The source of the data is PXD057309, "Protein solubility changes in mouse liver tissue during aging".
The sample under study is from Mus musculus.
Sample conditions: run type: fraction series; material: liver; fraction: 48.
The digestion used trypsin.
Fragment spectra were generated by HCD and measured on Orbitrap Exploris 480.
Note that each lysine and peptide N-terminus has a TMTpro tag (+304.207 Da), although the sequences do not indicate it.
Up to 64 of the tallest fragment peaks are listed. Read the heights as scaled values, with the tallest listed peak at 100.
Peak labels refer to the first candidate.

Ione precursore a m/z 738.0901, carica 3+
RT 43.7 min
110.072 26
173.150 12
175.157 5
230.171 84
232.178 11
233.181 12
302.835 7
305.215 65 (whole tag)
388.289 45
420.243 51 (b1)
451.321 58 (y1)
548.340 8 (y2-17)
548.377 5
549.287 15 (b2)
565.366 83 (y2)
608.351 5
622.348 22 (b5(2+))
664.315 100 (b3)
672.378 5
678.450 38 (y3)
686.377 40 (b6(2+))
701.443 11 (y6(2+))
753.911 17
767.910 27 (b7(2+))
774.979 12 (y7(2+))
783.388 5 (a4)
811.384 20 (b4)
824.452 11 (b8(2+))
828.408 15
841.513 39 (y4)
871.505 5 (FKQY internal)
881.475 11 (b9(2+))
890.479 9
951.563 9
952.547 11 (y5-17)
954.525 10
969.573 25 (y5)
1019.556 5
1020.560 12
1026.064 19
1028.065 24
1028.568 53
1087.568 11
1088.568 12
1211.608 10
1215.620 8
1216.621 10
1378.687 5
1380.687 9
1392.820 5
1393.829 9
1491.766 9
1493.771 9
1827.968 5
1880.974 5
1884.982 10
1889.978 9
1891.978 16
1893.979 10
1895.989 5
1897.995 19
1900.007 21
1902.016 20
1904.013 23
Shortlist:
1. DEDFKQYINK	confident, 99%
Modified residues: only the fixed ones; Formula: C82[13C]21H161N17[15N]6O29; Calculated mass: 2211.2357 Da; Intensity explained: 51%; Order not shown by the fragments: none